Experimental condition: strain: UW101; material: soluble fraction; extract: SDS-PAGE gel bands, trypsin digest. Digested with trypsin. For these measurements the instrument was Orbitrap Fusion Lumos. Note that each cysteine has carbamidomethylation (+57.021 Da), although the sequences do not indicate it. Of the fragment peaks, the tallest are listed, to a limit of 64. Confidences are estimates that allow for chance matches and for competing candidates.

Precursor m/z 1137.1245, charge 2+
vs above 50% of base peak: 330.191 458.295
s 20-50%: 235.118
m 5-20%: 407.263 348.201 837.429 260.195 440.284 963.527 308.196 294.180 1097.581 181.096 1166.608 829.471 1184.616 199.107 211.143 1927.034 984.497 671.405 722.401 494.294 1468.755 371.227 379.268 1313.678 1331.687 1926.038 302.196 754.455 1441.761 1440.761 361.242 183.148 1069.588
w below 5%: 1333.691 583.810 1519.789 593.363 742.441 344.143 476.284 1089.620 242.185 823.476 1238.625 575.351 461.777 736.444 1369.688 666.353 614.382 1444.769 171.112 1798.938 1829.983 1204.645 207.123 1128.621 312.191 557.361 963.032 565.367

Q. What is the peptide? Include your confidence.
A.
1. HPLPPLVSVEN[Deamidated]FISAGGVPTLK, 99%

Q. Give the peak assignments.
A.
* 260.20 = y2
* 361.24 = y3
* 458.30 = y4
* 557.36 = y5
* 614.38 = y6
* 671.41 = y7
* 742.44 = y8
* 829.47 = y9
* 1089.62 = y11
* 1204.65 = y12
* 1333.69 = y13
* 1519.79 = y15
* 1926.04 = y19
* 963.53 = y19^2+
* 235.12 = b2
* 348.20 = b3
* 754.46 = b7
* 1069.59 = b10
* 1184.62 = b11
* 1331.69 = b12
* 666.35 = b12^2+
* 1444.77 = b13
* 242.19 = y2-H2O
* 440.28 = y4-H2O
* 330.19 = b3-H2O
* 736.44 = b7-H2O
* 823.48 = b8-H2O
* 1166.61 = b11-H2O
* 583.81 = b11-H2O^2+
* 1313.68 = b12-H2O
* 1798.94 = b18-NH3
* 207.12 = a2
* 1128.62 = p-NH3^2+
* 171.11 = int(PT-CO)
* 181.10 = int(PT-H2O)
* 183.15 = int(PL-CO)
* 199.11 = int(PT)
* 211.14 = int(PL)
* 294.18 = int(PTL-H2O)
* 308.20 = int(PLP)
* 312.19 = int(PTL)
* 344.14 = int(VEN[Deamidated])
* 407.26 = int(PPLV)
* 494.29 = int(PPLVS)
* 593.36 = int(PPLVSV)
* 1927.03 = y19 iso1

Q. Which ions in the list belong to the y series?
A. y2, y3, y4, y5, y6, y7, y8, y9, y11, y12, y13, y15 and y19.

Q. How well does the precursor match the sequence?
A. Using the theoretical m/z of 1137.1306, one obtains an error of -5.4 ppm.